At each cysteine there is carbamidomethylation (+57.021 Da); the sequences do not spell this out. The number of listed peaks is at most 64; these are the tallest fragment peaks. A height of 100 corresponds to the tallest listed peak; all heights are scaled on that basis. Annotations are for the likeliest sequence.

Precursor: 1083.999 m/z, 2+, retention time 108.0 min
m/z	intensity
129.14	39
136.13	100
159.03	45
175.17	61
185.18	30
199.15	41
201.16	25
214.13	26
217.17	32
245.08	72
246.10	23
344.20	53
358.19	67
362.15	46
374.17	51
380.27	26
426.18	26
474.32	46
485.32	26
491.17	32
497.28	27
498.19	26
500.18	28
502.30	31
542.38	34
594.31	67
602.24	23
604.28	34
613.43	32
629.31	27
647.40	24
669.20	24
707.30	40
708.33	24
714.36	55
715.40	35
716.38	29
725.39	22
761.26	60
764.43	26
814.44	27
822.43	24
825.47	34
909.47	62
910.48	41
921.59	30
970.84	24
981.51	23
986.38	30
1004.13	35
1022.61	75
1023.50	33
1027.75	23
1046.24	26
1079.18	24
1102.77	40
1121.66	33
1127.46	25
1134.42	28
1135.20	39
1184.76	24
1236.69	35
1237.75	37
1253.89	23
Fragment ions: y4 = 374.17 | y6 = 594.31 | y7 = 707.30 | y8 = 822.43 | y9 = 909.47 | y10 = 1022.61 | y11 = 1121.66 | y12 = 1236.69 | b2 = 217.17 | b3 = 380.27 | b9 = 1046.24 | y1-H2O = 129.14 | b2-H2O = 199.15 | b3-H2O = 362.15 | b6-H2O = 725.39 | b10-H2O = 1127.46 | imm. Y = 136.13 | y7 isotope = 708.33 | y9 isotope = 910.48 | y10 isotope = 1023.50
Putative peptide: ESYFDTGMDVLSDLGYGGLK
Match confidence: 0.99
Calculated mass: 2165.9827 Da | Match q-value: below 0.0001

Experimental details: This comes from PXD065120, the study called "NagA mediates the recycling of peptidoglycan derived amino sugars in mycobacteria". The sample comes from Mycolicibacterium smegmatis. Recorded for this sample: material: whole cells; medium: Middlebrook 7H9; time: mid-exponential phase (OD600 0.8); genotype: wild type. Digested with trypsin. The peptides were measured on Orbitrap Fusion. Fragment tolerance: 0.5 m/z.